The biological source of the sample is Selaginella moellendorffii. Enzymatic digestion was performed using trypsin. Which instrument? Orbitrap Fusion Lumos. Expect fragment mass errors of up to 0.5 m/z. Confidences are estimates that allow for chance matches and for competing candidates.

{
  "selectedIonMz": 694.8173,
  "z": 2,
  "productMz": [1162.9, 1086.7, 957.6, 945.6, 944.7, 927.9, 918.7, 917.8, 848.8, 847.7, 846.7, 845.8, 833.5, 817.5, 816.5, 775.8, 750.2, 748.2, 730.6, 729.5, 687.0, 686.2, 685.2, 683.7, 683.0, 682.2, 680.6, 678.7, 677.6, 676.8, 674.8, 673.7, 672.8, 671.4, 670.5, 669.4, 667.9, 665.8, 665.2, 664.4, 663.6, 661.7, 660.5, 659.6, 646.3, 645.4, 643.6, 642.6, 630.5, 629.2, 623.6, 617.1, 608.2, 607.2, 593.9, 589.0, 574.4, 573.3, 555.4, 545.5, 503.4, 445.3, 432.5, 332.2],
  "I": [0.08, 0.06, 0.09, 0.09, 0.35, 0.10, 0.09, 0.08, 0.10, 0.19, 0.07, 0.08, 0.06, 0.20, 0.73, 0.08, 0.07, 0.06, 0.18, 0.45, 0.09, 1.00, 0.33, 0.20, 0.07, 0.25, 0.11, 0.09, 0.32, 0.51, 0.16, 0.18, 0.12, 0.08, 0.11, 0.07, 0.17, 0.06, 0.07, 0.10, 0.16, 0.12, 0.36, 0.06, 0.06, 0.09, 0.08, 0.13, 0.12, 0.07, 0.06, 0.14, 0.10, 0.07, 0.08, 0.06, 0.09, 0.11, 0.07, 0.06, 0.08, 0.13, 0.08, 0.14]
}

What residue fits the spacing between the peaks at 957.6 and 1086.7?
The match is glutamate (E): gap 129.1, residue mass 129.0.

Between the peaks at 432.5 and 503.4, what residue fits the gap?
Gap 70.9: alanine (A), residue mass 71.0.

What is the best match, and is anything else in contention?
SDEIQSPEAEQR 0.99

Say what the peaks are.
  686.2 precursor-H2O++
  816.5 y_7+
  729.5 y_6+
  660.5 b_6+
  944.7 y_8+
  817.5 y_7+ iso1
  730.6 y_6+ iso1
  332.2 b_3+
  445.3 b_4+
  661.7 b_6+ iso1
  573.3 b_5+
  957.6 b_9+
  945.6 y_8+ iso1
  503.4 y_4+
  432.5 y_3+
  593.9 y_10++
  555.4 b_5-H2O+
  1086.7 b_10+
  545.5 a_5+

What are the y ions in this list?
y3, y4, y6, y7, y8 and y10.